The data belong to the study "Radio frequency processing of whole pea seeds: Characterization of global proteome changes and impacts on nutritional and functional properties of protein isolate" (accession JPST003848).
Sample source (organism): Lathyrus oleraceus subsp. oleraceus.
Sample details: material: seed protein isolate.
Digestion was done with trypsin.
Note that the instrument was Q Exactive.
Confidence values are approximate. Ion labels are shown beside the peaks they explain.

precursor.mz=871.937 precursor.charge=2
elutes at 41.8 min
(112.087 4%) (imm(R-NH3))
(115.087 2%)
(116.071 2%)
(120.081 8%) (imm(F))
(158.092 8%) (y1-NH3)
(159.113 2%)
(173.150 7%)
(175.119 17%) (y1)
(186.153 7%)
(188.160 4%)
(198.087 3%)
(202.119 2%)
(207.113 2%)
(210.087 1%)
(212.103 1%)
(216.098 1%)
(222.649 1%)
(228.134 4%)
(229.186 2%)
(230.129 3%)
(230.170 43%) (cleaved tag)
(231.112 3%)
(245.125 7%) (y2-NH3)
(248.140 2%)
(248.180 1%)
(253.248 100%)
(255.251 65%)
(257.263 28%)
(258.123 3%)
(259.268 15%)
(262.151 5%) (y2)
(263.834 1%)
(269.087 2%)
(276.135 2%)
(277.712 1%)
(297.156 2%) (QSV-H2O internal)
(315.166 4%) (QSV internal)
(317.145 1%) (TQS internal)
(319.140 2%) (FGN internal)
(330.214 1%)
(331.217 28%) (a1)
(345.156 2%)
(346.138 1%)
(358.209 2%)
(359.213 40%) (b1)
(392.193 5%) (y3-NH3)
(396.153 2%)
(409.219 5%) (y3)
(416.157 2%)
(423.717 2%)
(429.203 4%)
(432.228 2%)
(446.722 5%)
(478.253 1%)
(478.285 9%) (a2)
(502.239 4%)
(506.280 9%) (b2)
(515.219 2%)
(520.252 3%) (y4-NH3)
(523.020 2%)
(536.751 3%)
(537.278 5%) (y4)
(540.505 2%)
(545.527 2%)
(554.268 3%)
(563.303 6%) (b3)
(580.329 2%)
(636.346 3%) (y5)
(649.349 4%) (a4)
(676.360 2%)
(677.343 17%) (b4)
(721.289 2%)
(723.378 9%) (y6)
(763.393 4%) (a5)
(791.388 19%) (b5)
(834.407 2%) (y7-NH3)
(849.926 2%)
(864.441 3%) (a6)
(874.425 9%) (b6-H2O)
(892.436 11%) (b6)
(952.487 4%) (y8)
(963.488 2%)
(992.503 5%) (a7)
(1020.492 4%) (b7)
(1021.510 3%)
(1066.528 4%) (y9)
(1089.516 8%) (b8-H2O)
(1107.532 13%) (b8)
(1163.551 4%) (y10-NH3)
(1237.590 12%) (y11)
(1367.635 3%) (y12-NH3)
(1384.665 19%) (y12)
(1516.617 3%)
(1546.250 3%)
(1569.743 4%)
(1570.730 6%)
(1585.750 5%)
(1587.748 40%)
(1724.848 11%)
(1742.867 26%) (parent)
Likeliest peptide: [+229.1629]-EFGNNTQSVQFSR
Confidence: 99%
Formula: C72[13C]4H116N21[15N]O25
Theoretical neutral mass: 1741.8587 Da
Cleavages seen: 12 of 12
Source protein: 60S ribosomal protein L28-2 (KIW84_058102, A0A9D5ANL3)
Residues: 55-67
Taxon: Pisum sativum